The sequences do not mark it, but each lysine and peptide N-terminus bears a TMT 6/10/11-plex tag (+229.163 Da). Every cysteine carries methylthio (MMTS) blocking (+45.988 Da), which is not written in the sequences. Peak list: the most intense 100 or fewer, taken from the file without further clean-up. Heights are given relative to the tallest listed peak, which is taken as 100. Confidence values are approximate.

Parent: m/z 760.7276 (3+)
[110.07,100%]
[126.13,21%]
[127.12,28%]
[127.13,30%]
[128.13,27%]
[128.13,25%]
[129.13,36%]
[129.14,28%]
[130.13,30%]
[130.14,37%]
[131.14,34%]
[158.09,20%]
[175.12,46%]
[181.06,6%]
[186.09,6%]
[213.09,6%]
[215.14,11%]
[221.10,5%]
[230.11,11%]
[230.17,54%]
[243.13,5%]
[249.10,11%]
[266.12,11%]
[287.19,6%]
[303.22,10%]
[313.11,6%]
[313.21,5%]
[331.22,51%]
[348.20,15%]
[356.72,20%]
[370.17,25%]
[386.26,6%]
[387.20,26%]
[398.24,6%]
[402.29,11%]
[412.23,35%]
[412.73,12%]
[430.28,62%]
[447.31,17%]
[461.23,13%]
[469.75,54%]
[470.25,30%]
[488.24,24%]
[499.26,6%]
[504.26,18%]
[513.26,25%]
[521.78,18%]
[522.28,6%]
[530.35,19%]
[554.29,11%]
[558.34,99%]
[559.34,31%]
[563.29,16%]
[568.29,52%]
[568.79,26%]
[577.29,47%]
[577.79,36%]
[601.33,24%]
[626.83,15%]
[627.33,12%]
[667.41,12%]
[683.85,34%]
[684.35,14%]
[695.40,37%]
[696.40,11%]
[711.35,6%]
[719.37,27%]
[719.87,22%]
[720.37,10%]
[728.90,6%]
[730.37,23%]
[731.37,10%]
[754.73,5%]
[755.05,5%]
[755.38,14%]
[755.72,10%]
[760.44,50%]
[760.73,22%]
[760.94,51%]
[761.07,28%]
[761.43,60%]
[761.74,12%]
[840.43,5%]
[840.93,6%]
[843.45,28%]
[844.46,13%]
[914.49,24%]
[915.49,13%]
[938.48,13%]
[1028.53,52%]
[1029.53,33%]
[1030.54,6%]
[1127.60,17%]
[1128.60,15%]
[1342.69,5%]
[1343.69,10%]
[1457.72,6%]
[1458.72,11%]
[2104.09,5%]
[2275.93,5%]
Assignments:
  175.12 y1 +R
  387.20 y3 +PD
  488.24 y4 +T
  601.33 y5 +I
  730.37 y6 +E
  843.45 y7 +L
  914.49 y8 +A
  1028.53 y9 +N
  1127.60 y10 +V
  1342.69 y12 +SQ
  1457.72 y13 +D
  331.22 b1 +T
  430.28 b2 +V
  558.34 b3 +Q
  695.40 b4 +H
  348.20 b4²⁺
  412.23 b5²⁺ +Q
  938.48 b6 +D
  469.75 b6²⁺
  513.26 b7²⁺ +S
  577.29 b8²⁺ +Q
  626.83 b9²⁺ +V
  683.85 b10²⁺ +N
  719.37 b11²⁺ +A
  840.43 b13²⁺ +LE
  158.09 y1-NH3
  370.17 y3-NH3
  461.23 b6-NH3²⁺
  504.26 b7-H2O²⁺
  568.29 b8-H2O²⁺
  303.22 a1
  402.29 a2
  530.35 a3
  667.41 a4
  754.73 precursor-H2O³⁺
  760.73 precursor³⁺
  186.09 internal NA
  213.09 internal PD
  215.14 internal IT
  243.13 internal LE
  266.12 internal QH
  398.24 internal VNAL
  110.07 H immonium
  230.17 intact tag
  126.13 tag reporter
  127.12 tag reporter
  127.13 tag reporter
  128.13 tag reporter
  128.13 tag reporter
  129.13 tag reporter
  129.14 tag reporter
  130.13 tag reporter
  130.14 tag reporter
  131.14 tag reporter
  412.73 b5²⁺ isotope
  470.25 b6²⁺ isotope
  559.34 b3 isotope
  568.79 b8-H2O²⁺ isotope
  577.79 b8²⁺ isotope
  627.33 b9²⁺ isotope
  684.35 b10²⁺ isotope
  696.40 b4 isotope
  719.87 b11²⁺ isotope
  720.37 b11²⁺ 2nd isotope
  731.37 y6 isotope
  840.93 b13²⁺ isotope
  844.46 y7 isotope
  915.49 y8 isotope
  1029.53 y9 isotope
  1030.54 y9 2nd isotope
  1128.60 y10 isotope
Top candidate: TVQHQDSQVNALEITPDR
Reliability: very strong
Could also be: nothing close
Molecular formula: C93[13C]4H159N28[15N]O34
Matched intensity: 81%
Backbone bonds with an ion: 16 of 17
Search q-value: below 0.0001
Precursor neutral mass: 2279.161 Da

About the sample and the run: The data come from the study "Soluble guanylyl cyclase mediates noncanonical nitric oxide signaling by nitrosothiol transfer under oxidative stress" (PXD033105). Species in the dataset: Mus musculus and Rattus norvegicus. The digestion used trypsin. Measured on Q Exactive HF.